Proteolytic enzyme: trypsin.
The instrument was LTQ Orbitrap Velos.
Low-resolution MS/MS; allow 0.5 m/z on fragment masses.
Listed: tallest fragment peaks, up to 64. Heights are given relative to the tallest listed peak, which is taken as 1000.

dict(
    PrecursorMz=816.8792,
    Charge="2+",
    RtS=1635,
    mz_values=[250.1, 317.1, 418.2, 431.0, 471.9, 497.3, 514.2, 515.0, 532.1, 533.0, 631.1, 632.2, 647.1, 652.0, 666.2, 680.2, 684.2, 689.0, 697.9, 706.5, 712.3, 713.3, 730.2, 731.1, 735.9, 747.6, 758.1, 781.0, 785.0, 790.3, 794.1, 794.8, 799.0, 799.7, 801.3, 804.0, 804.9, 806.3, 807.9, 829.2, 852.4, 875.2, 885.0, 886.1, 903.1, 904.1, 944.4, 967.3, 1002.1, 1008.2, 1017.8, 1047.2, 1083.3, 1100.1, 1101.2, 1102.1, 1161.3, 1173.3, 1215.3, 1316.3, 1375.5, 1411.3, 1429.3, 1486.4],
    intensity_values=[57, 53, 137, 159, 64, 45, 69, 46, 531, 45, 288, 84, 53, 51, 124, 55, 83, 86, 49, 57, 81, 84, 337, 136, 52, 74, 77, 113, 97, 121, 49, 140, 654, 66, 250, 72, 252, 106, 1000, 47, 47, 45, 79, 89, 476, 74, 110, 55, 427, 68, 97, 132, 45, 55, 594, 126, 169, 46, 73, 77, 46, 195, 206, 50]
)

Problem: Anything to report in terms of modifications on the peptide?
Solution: Yes, it bears cyclisation to pyroglutamate on the N-terminus.

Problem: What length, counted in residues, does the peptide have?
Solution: Residues: 16.

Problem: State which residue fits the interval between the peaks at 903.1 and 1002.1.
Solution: The residue matching the gap of 99.0 is valine (V), residue mass 99.1.

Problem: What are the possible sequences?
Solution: (pyro)-QSSGENCDVVVNTLGK, high

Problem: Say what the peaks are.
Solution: y3 317.1, y4 418.2, y5 532.1, y6 631.1, y7 730.2, y8 829.2, y9 944.4, y10 1047.2, y11 1161.3, b5 471.9, b7 689.0, b8 804.0, b9 903.1, b10 1002.1, b11 1101.2, b12 1215.3, b13 1316.3, b14 1429.3, b15 1486.4, y5-18 514.2, y7-18 712.3, y7-17 713.3, b9-18 885.0, b9-17 886.1, b11-18 1083.3, b14-18 1411.3, p-18(2+) 807.9, y5 M+1 533.0, y6 M+1 632.2, y7 M+1 731.1, b9 M+1 904.1, b11 M+1 1102.1